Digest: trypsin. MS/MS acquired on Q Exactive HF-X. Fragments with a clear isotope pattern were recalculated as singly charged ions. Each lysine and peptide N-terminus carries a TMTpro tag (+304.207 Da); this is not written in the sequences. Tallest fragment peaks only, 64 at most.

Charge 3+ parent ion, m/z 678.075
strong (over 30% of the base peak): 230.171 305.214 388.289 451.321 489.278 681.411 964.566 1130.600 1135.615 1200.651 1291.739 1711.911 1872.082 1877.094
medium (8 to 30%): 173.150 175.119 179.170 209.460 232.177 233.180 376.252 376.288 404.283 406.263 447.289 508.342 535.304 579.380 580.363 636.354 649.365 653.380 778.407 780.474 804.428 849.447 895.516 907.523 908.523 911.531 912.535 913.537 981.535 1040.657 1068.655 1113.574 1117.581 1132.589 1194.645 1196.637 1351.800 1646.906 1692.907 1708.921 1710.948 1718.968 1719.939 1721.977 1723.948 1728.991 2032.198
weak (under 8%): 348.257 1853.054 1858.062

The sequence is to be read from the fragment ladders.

The 3+ precursor at m/z 678.075 corresponds to a neutral mass of 2031.203 Da.

y series, C-terminal end first, starting from the mass of water plus a proton (19.018):
y1 451.321: +432.303 = K(+304.21)
y2 580.363: +129.042 = E
y3 681.411: +101.048 = T
y4 780.474: +99.063 = V
y6 964.566: +184.092 = possibly P + S (order not shown)
Step from the last y ion to MH+: 1067.64 = an unread stretch

For the b series, read from the N-terminus and start from a proton (1.007):
b1 406.263: +405.256 = T with the terminal +304.21
b2 535.304: +129.041 = E
b3 636.354: +101.050 = T
b4 1068.655: +432.301 = K(+304.21)
b? 1351.800: +283.145 = possibly P + W (order not shown)
Taking water and the last b ion from MH+ leaves 662.40 = an unread stretch

Partial sequence: TETK[184.092 Da]VTEK.

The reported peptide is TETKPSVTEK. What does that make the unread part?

PS weighs 184.085, for the gap of 184.092.
The whole peptide comes to 2031.203 Da, against 2031.203 measured.

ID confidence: 0.99
Fragment assignments: tag ion 305.214, b1 406.263, y1 451.321, b2 535.304, y2 580.363, b3 636.354, y3 681.411, y4 780.474, y6 964.566, a4 1040.657, b4 1068.655, b7 1351.800